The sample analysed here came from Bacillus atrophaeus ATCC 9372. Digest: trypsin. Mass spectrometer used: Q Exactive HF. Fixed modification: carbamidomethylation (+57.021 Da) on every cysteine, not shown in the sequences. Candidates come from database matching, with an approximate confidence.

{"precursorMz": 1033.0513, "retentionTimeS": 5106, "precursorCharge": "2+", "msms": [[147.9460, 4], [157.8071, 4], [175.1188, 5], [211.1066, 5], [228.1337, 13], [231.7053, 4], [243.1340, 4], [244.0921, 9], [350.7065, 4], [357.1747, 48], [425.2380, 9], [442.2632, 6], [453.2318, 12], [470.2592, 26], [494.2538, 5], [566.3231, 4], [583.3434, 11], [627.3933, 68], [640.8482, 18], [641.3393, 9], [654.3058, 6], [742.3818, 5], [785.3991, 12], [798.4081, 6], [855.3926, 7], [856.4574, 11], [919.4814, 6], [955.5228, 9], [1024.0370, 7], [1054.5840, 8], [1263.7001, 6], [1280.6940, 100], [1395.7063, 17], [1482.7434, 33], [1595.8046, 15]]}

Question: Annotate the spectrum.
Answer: 175.1188 -> y1; 211.1066 -> b2-NH3; 228.1337 -> b2; 243.1340 -> int EL; 244.0921 -> int NE; 357.1747 -> b3; 425.2380 -> int PEVV; 442.2632 -> a4; 453.2318 -> b4-NH3; 470.2592 -> b4; 566.3231 -> b5-NH3; 583.3434 -> b5; 627.3933 -> y5; 640.8482 -> y11 2+; 654.3058 -> int PEVVND; 785.3991 -> b7; 798.4081 -> y14 2+; 856.4574 -> y7; 919.4814 -> y16 2+; 955.5228 -> y8; 1024.0370 -> precursor-H2O 2+; 1054.5840 -> y9; 1280.6940 -> y11; 1395.7063 -> y12; 1482.7434 -> y13; 1595.8046 -> y14

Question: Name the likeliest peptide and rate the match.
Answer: {"LNELLSDPEVVNDPNKLR": "99%"}

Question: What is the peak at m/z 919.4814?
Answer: mz=919.4814; ion=y16 2+; description=the last 16 residues (ELLSDPEVVNDPNKLR), charge 2+

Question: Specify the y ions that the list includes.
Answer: y1, y5, y7, y8, y9, y11, y12, y13, y14 and y16.

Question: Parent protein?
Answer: Peptide chain release factor 1 (prfA, A0ABM5M258), residues 15 to 32.